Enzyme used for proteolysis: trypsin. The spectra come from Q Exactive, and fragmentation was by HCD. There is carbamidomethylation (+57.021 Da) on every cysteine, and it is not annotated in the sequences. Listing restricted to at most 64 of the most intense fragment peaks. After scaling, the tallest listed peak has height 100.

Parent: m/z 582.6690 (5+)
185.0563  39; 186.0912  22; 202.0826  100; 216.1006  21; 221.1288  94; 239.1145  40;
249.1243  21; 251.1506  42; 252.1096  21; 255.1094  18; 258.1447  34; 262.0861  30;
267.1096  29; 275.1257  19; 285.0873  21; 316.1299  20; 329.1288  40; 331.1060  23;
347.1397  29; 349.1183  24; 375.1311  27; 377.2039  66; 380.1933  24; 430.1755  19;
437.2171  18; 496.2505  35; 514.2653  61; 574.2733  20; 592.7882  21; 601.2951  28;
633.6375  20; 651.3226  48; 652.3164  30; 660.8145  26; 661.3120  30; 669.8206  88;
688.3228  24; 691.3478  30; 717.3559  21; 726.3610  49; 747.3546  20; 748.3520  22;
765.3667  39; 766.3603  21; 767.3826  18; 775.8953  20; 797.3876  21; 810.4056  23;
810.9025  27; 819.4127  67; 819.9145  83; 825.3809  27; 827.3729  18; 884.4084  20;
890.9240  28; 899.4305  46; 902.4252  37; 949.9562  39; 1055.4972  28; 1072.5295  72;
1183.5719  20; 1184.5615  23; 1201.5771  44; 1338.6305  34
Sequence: SNW(kyn)EAGNTFTCSVLHEGLHNHHTEK
Est. probability: 85%
Modified residues: oxidation to kynurenine on W3 | Molecular formula: C123H181N39O42S | Theoretical neutral mass: 2908.2947 Da | Share of listed intensity explained: 79% | Bonds covered: 14 of 24 | Precursor neutral mass: 2908.309 Da | Residues whose order the peaks leave open: S1-N2, W3-F9, G17-L18, T23-K25
Annotation: 185.0563 (b(2)-17), 202.0826 (b(2)), 216.1006 (int NT), 239.1145 (int HT), 249.1243 (y(4)-17(2+)), 251.1506 (int LH), 252.1096 (int HN), 258.1447 (y(2)-18), 262.0861 (int TC), 267.1096 (int HE), 275.1257 (int HH), 329.1288 (int CSV-18), 331.1060 (int TCS-18), 347.1397 (int CSV), 349.1183 (int TCS), 375.1311 (b(3)-17), 377.2039 (y(3)), 380.1933 (int LHE), 437.2171 (int LHEG), 496.2505 (y(4)-18), 514.2653 (y(4)), 601.2951 (y(10)(2+)), 633.6375 (y(16)(3+)), 651.3226 (y(5)), 660.8145 (y(11)-18(2+)), 661.3120 (y(11)-17(2+)), 669.8206 (y(11)(2+)), 717.3559 (y(12)-18(2+)), 726.3610 (y(12)(2+)), 747.3546 (y(6)-18), 765.3667 (y(6)), 767.3826 (y(13)-17(2+)), 775.8953 (y(13)(2+)), 810.4056 (y(14)-18(2+)), 810.9025 (y(14)-17(2+)), 819.4127 (y(14)(2+)), 819.9145 (y(14)(2+) M+1), 884.4084 (y(7)-18), 890.9240 (y(15)-17(2+)), 899.4305 (y(15)(2+)), 902.4252 (y(7)), 949.9562 (y(16)(2+)), 1055.4972 (y(9)-17), 1072.5295 (y(9)), 1183.5719 (y(10)-18), 1201.5771 (y(10)), 1338.6305 (y(11))